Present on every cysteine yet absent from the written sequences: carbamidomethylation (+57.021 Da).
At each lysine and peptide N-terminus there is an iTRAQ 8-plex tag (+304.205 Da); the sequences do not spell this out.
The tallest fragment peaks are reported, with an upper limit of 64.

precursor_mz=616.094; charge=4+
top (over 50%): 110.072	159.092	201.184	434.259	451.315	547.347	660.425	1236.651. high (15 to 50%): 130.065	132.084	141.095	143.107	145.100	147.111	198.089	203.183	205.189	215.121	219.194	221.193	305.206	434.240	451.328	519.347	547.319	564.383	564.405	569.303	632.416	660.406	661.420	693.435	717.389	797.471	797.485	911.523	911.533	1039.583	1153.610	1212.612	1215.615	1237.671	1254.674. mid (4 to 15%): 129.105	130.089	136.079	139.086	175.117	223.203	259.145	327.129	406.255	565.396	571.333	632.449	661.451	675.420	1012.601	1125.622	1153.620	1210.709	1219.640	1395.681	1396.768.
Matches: {"ELLHNQNTWLNTELK": "99%"}
Modified residues: only the fixed ones; Elemental formula: C96[13C]14H177N29[15N]2O32; Theoretical neutral mass: 2460.3586 Da; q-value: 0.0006; Source protein: Nucleoprotein TPR (TPR, A0ABI7WAT2); Residues: 324-338; Taxon: Felis catus
Explained peaks: 451.315: y(1), 660.425: b(3), 547.347: b(2), 159.092: W immonium, 434.259: b(1), 1236.651: b(8)-H2O, 110.072: H immonium, 564.405: y(2), 1039.583: b(6), 911.523: b(5), 1254.674: b(8), 1237.671: b(8)-NH3, 797.485: b(4), 519.347: a(2), 632.416: a(3), 693.435: y(3), 406.255: a(1), 1153.620: b(7)

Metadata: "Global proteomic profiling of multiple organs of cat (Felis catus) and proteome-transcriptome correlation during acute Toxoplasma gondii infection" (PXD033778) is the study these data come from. Source organism: Felis catus. The sample: time: 7 days post-infection. enzyme=trypsin. Mass spectrometer used: TripleTOF 5600.